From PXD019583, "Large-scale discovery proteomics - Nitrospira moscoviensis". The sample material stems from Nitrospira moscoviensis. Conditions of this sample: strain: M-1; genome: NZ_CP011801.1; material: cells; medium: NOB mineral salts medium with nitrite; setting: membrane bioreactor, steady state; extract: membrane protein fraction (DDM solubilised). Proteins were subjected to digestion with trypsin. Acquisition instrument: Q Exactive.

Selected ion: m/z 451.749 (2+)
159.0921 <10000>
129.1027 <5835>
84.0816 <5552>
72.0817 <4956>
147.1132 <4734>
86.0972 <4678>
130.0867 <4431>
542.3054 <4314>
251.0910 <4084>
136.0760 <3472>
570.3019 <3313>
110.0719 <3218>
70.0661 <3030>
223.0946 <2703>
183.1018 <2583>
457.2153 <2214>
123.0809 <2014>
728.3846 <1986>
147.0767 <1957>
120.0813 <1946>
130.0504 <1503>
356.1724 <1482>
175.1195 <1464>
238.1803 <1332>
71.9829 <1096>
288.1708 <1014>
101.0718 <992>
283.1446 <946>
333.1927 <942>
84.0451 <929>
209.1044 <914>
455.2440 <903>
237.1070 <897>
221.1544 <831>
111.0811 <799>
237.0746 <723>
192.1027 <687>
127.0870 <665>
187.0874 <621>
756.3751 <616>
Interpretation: RDAGGLWK (prob. 90%)
Mods: none
Calculated mass: 901.4770 Da
Matched intensity: 50%
Bond coverage: 3 of 7
Source protein: CBM20 domain-containing protein (NITMOv2_3879, A0A0K2GH50)
Position in protein: 46-53
Assigned peaks: 147.1132 (y1), 333.1927 (y2), 457.2153 (b5), 570.3019 (b6), 756.3751 (b7), 129.1027 (y1-H2O), 130.0867 (y1-NH3), 542.3054 (a6), 728.3846 (a7), 84.0816 (imm(K-NH3)), 86.0972 (imm(L/I)), 159.0921 (imm(W))